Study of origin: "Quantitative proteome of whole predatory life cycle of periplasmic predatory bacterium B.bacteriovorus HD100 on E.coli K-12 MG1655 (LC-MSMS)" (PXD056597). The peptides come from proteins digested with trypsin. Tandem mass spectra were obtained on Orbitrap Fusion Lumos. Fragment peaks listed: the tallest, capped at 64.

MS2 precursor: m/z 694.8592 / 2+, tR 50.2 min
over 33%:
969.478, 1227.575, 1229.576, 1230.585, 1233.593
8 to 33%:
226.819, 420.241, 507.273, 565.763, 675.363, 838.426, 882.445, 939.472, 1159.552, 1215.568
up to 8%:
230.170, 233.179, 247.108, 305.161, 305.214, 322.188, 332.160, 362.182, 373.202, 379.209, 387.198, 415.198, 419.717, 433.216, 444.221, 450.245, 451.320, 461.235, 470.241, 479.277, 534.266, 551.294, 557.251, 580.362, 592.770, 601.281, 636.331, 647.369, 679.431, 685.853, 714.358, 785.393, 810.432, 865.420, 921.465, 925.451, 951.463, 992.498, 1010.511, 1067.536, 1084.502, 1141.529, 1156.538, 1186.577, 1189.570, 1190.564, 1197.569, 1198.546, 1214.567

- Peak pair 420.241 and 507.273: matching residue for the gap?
  Between the peaks lies a gap of 87.032, matching serine (S), for which the residue mass is 87.032.

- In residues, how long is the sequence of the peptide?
  10 residues.

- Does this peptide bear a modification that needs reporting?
  Yes, modified as follows: a TMTpro tag on the N-terminus.

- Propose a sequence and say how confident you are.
  (tmtpro)-DSPAYTAGFR (confident, 99%)

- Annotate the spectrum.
    305.161 y2-NH3
  305.214 cleaved tag
  322.188 y2
  332.160 PAY internal
  362.182 y3-NH3
  379.209 y3
  420.241 b1
  433.216 y4-NH3
  450.245 y4
  479.277 a2
  507.273 b2
  534.266 y5-NH3
  551.294 y5
  647.369 a4
  675.363 b4
  685.853 p-H2O^2
  714.358 y6
  785.393 y7
  810.432 a5
  838.426 b5
  865.420 y8-NH3
  882.445 y8
  921.465 b6-H2O
  939.472 b6
  951.463 y9-H2O
  969.478 y9
  992.498 b7-H2O
  1010.511 b7
  1067.536 b8

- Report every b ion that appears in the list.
  b1, b2, b4, b5, b6, b7 and b8.